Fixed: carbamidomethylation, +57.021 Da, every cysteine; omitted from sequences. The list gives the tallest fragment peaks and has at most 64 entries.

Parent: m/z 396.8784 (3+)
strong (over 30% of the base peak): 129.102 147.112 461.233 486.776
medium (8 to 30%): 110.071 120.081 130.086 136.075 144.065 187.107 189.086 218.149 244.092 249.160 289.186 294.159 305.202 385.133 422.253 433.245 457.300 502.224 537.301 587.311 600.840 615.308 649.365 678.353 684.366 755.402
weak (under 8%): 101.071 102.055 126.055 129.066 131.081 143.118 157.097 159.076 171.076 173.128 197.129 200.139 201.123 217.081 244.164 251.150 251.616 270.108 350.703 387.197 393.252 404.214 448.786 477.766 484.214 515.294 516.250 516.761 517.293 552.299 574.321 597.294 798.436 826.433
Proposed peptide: DTERLIGDAAK - confident, 99%
Modifications: none; Formula: C49H85N15O19; Mass error: -1.0 ppm; Matched intensity: 59%; Bond coverage: 10 of 10; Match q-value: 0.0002; Specificity: one end was not made by the enzyme; Residues whose order the peaks leave open: none
Annotation: 102.055 -> E immonium; 129.102 -> y1-H2O; 130.086 -> y1-NH3; 147.112 -> y1; 189.086 -> a2; 200.139 -> y2-H2O; 201.123 -> y2-NH3; 217.081 -> b2; 218.149 -> y2; 244.092 -> int. GDA; 251.616 -> b4++; 289.186 -> y3; 387.197 -> int. TER; 404.214 -> y4; 422.253 -> y8++; 461.233 -> y5; 477.766 -> y9-H2O++; 484.214 -> b4-H2O; 486.776 -> y9++; 502.224 -> b4; 537.301 -> y10++; 574.321 -> y6; 587.311 -> a5; 597.294 -> b5-H2O; 615.308 -> b5

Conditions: This one is from Homo sapiens. Experimental condition: material: brain; extract: sarkosyl-insoluble fraction; method: label-free LC-MS/MS, Q Exactive Plus. The digest was prepared with trypsin. Ions fragmented via HCD.